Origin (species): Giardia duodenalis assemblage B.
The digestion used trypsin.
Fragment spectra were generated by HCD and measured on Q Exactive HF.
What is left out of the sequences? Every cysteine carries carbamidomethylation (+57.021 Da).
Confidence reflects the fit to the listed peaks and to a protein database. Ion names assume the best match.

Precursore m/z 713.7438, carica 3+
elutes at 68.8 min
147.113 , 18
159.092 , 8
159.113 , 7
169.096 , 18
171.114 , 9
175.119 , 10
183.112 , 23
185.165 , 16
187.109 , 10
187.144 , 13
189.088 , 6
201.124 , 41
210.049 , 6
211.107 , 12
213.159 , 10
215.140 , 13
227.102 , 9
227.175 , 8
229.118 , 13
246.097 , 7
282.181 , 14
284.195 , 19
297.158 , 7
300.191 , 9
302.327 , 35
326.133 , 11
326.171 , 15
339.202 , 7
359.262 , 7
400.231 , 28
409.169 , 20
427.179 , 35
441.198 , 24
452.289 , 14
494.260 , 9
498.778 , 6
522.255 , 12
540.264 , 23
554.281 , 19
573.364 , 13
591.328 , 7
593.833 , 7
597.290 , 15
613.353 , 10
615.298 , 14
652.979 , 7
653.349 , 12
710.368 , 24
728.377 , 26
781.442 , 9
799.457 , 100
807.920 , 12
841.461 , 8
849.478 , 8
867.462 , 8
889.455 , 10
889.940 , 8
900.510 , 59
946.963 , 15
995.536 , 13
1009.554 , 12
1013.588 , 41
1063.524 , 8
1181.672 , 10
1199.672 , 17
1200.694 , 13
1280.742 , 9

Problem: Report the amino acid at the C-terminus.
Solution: That is lysine (K).

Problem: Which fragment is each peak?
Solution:
147.113 y1+
359.262 y3+
573.364 y5+
799.457 y7+
400.231 y7++
900.510 y8+
1013.588 y9+
1199.672 y11+
229.118 b2+
615.298 b6+
728.377 b7+
841.461 b8+
781.442 y7-H2O+
498.778 y9-NH3++
1181.672 y11-H2O+
1280.742 y12-H2O+
211.107 b2-H2O+
326.133 b3-H2O+
427.179 b4-H2O+
540.264 b5-H2O+
597.290 b6-H2O+
710.368 b7-H2O+
1009.554 b10-H2O+
201.124 a2+
159.113 int(VS-CO)
169.096 int(VS-H2O)
171.114 int(IG)
185.165 int(IV-CO)
187.109 int(VS)
187.144 int(TI-CO)
213.159 int(IV)
215.140 int(TI)
227.102 int(PE)
227.175 int(II)
282.181 int(IVS-H2O)
284.195 int(IGI)
300.191 int(IVS)
326.171 int(PEV)
441.198 int(PEVD)
554.281 int(PEVDL)
653.349 int(PEVDLV)

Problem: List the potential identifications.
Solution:
  EVDTIGIIVSVLTPEVDLVK 99%

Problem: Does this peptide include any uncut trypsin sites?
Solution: It has none.

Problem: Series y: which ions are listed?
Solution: y1, y3, y5, y7, y8, y9 and y11.

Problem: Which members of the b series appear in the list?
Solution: b2, b6, b7 and b8.

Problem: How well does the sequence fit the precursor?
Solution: Theoretical m/z = 713.7435, thus error = +0.5 ppm.